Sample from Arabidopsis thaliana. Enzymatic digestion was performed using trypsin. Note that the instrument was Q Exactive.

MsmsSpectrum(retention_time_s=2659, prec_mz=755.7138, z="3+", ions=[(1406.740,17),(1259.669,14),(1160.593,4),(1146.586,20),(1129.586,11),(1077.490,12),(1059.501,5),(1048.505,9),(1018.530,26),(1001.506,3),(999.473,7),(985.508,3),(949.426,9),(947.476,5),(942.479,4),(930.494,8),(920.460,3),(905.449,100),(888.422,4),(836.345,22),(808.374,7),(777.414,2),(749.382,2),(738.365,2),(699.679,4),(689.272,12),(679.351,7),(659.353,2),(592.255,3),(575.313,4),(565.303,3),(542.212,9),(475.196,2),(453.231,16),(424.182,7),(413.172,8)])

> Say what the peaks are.
424.18 -> int(EFF), 453.23 -> y7^2, 565.30 -> y4, 679.35 -> y5, 689.27 -> int(PDAEEF), 777.41 -> y12^2, 888.42 -> y7-NH3, 905.45 -> y7, 999.47 -> y16^2, 1001.51 -> y8-NH3, 1018.53 -> y8, 1146.59 -> y9, 1259.67 -> y10, 1406.74 -> y11

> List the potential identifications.
GIPDAEEFFLQLPENFKDR
Assignment confidence: 99%

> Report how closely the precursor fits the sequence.
Theoretical m/z = 755.7111, thus error = +3.6 ppm.

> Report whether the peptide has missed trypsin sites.
Yes, 1; the enzyme did not cut after K17.

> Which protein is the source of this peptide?
Pentatricopeptide repeat-containing protein At1g02150 (At1g02150, Q8LPS6), residues 151 to 169; the same sequence is also encoded elsewhere (other genes: 2).

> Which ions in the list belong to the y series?
y4, y5, y7, y8, y9, y10, y11, y12 and y16.